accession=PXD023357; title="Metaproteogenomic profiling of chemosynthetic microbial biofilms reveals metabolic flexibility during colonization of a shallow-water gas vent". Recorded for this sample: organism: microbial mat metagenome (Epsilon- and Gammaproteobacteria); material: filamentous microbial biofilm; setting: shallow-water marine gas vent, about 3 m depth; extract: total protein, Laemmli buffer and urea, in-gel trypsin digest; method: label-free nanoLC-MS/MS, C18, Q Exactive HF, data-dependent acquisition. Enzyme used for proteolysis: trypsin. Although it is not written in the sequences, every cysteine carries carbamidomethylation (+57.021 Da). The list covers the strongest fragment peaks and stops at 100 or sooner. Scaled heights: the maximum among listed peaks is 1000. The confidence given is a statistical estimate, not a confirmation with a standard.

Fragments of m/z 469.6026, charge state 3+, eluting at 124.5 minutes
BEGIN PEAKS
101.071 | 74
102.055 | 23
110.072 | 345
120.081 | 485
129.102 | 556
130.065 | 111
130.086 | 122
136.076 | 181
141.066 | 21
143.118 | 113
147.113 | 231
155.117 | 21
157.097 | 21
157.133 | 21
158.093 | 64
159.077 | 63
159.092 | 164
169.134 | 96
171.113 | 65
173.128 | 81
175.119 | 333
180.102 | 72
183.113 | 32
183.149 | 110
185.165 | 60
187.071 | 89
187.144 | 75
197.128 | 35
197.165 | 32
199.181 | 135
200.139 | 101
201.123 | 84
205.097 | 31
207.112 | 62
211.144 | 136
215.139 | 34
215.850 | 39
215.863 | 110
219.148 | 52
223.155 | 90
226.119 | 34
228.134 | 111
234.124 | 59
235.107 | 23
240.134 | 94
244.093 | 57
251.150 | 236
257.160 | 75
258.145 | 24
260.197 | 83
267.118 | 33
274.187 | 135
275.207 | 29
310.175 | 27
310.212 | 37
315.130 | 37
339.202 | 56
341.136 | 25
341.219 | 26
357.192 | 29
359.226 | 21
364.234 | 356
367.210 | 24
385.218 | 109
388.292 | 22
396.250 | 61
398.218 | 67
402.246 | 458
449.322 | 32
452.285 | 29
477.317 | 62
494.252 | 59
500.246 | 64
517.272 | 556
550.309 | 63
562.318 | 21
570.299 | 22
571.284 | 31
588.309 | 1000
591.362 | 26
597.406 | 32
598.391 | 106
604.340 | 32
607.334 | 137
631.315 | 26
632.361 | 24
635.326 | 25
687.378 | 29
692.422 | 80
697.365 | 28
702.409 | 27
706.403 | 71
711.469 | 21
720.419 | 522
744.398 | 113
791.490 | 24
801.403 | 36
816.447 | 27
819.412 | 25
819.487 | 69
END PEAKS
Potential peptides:
* ILHIWGVADQVR (fairly confident, 95%)
Modifications: none; Error: +2.1 ppm; Bond coverage: 9 of 11; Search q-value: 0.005; Measured neutral mass: 1405.786 Da; Specificity: one end was not made by the enzyme; Stretches of unproven order: I1-H3
Fragment ions: 101.071 (Q immonium); 110.072 (H immonium); 129.102 (internal GV-CO); 143.118 (internal VA-CO); 157.097 (internal GV); 158.093 (y1-NH3); 159.077 (internal AD-CO); 159.092 (W immonium); 171.113 (internal VA); 175.119 (y1); 187.071 (internal AD); 199.181 (a2); 200.139 (internal QV-CO); 223.155 (internal LH-CO); 228.134 (internal QV); 244.093 (internal DQ); 251.150 (internal LH); 257.160 (y2-NH3); 274.187 (y2); 315.130 (internal ADQ); 357.192 (internal IWG); 364.234 (b3); 385.218 (y3-NH3); 402.246 (y3); 449.322 (a4); 477.317 (b4); 494.252 (internal HIWG); 500.246 (y4-NH3); 517.272 (y4); 570.299 (y5-H2O); 571.284 (y5-NH3); 588.309 (y5); 687.378 (y6); 692.422 (a6); 702.409 (b6-H2O); 720.419 (b6); 744.398 (y7); 791.490 (a7); 819.487 (b7)